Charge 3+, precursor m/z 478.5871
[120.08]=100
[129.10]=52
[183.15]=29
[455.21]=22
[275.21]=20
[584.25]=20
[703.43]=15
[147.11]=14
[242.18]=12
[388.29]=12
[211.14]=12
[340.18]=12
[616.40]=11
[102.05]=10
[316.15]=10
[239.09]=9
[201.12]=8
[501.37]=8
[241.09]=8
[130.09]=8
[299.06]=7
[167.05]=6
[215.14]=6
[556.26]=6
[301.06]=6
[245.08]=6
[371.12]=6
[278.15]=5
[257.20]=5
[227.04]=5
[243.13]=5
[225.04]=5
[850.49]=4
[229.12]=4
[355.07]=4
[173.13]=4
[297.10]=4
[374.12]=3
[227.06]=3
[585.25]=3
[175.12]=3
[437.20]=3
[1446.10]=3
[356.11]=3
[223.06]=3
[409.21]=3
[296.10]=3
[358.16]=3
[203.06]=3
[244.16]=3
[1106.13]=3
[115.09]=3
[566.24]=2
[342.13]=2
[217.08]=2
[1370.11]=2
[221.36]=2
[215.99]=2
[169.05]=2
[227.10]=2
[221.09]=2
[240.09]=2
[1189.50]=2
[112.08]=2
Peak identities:
- 102.05: immonium E
- 120.08: immonium F
- 129.10: y1-H2O
- 130.09: y1-NH3
- 147.11: y1
- 183.15: a2
- 201.12: DI-CO internal
- 203.06: SD internal
- 211.14: b2
- 215.14: LE-CO internal
- 217.08: ED-CO internal
- 227.06: ED-H2O internal
- 229.12: DI internal
- 242.18: LK internal
- 243.13: LE internal
- 245.08: ED internal
- 257.20: y2-H2O
- 275.21: y2
- 316.15: SDI internal
- 340.18: b3
- 356.11: EDE-H2O internal
- 358.16: LED internal
- 374.12: EDE internal
- 388.29: y3
- 437.20: b4-H2O
- 455.21: b4
- 501.37: y4
- 556.26: a5
- 566.24: b5-H2O
- 584.25: b5
- 616.40: y5
- 703.43: y6
- 850.49: y7
Call: PLEDEFSDILKK
Confidence in the match: 0.99
Not ruled out: none
Mods: none | Mass error: -3.8 ppm | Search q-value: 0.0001 | Taxon: Nitrospira moscoviensis | Residues whose order the peaks leave open: P1-L2

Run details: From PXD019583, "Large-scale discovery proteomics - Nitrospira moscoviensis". Material from Nitrospira moscoviensis was analysed. Sample details: run type: fraction series; strain: M-1; genome: NZ_CP011801.1; material: cells; medium: NOB mineral salts medium with nitrite; setting: membrane bioreactor, steady state; extract: soluble protein fraction, high pH reversed-phase fractionated; fraction: high pH fraction 4. The protease used was trypsin. Which instrument? Q Exactive.